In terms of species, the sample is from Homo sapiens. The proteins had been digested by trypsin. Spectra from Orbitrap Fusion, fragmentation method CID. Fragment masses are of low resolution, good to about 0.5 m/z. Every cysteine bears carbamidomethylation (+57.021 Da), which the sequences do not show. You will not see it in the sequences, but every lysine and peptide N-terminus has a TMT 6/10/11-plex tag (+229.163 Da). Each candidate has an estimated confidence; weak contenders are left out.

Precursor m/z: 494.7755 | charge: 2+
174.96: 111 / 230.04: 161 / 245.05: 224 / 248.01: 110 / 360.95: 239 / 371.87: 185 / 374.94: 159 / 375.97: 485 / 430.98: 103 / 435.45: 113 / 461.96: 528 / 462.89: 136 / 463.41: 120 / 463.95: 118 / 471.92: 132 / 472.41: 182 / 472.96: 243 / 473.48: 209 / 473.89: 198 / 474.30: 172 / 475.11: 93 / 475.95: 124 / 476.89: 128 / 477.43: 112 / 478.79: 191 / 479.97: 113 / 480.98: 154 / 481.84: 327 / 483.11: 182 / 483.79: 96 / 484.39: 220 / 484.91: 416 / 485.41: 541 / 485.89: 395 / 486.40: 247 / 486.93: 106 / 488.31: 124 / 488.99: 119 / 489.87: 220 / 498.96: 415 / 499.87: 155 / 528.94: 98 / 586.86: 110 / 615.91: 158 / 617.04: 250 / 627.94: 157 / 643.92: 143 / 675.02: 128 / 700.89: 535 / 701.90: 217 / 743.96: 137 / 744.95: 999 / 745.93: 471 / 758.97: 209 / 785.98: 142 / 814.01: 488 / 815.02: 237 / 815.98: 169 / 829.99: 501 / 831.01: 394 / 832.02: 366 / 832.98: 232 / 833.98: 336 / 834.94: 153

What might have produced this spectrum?
MEPGGLR
Reliability: 0.95

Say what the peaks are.
174.96 -> y1 | 360.95 -> b1 | 461.96 -> a2 | 471.92 -> b2-H2O | 485.41 -> parent-H2O^2+ | 489.87 -> b2 | 498.96 -> y5 | 499.87 -> y5 iso1 | 586.86 -> b3 | 627.94 -> y6 | 643.92 -> b4 | 700.89 -> b5 | 701.90 -> b5 iso1 | 814.01 -> b6 | 815.02 -> b6 iso1

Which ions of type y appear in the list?
y1, y5 and y6.

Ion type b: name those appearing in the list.
b1, b2, b3, b4, b5 and b6.

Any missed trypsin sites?
None were missed.